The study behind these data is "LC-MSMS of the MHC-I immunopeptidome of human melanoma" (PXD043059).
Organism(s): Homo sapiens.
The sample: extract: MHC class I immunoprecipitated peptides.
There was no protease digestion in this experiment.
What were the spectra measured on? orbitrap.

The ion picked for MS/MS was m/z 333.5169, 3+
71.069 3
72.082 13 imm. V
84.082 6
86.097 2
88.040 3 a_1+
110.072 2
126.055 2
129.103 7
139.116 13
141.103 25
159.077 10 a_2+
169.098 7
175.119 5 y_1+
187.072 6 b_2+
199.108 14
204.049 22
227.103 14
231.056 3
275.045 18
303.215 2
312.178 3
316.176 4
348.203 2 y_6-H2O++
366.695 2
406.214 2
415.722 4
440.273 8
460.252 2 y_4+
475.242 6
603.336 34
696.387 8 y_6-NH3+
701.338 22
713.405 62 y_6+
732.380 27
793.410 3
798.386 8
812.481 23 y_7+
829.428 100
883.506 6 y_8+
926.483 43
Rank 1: DAVPRTPSR [0.90]
PTMs: none; Calculated monoisotopic mass: 997.5305 Da; Precursor mass error: -1.6 ppm; Matched intensity: 25%; Cleavages seen: 5 of 8; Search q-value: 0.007; Species: Homo sapiens; Measured neutral mass: 997.529 Da; Residues whose order the peaks leave open: P4-R5, T6-S8